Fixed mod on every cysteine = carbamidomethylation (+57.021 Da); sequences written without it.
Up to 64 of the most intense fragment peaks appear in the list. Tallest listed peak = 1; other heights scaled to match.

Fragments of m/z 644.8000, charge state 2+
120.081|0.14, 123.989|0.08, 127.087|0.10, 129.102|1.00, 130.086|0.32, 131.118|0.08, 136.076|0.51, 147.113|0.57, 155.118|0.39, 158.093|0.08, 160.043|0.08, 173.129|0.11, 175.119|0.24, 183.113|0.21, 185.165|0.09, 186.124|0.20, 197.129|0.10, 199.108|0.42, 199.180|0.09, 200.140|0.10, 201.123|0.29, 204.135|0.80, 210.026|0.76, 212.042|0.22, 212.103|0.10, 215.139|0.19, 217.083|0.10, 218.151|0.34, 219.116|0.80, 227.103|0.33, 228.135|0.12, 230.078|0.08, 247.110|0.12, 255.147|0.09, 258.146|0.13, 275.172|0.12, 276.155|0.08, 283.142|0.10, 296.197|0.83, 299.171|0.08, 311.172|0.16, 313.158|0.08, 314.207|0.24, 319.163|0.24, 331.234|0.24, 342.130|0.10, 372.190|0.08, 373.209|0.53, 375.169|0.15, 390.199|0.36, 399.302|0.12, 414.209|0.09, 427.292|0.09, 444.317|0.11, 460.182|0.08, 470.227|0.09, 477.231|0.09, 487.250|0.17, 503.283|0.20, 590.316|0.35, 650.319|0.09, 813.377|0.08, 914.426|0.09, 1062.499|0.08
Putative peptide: M(+15.99)VQTYYNPEK (prob. 99%)
PTMs: oxidation on M1
Chemical formula: C57H85N13O19S
Calculated mass: 1287.5805 Da
Error: +3.8 ppm
Matched intensity: 35%
Cleavages seen: 8 of 9
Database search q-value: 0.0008
From protein: CTP synthase (pyrG, Q73J84)
Position in protein: 281-290
Species: Treponema denticola
Annotated peaks: y1 at 147.113; y2 at 276.155; y3 at 373.209; y4 at 487.250; y5 at 650.319; y6 at 813.377; y7 at 914.426; b2 at 247.110; b3 at 375.169; y1-H2O at 129.102; y1-NH3 at 130.086; y2-H2O at 258.146; y4-NH3 at 470.227; b2-CH4SO at 183.113; b3-CH4SO at 311.172; a2 at 219.116; immonium Y at 136.076

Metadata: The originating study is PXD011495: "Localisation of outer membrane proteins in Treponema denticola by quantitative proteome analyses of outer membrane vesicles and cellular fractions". The biological source of the sample is Treponema denticola ATCC 35405. Experimental condition: strain: ATCC 35405. Proteolysis was carried out with trypsin. Spectra were recorded on Q Exactive using HCD fragmentation.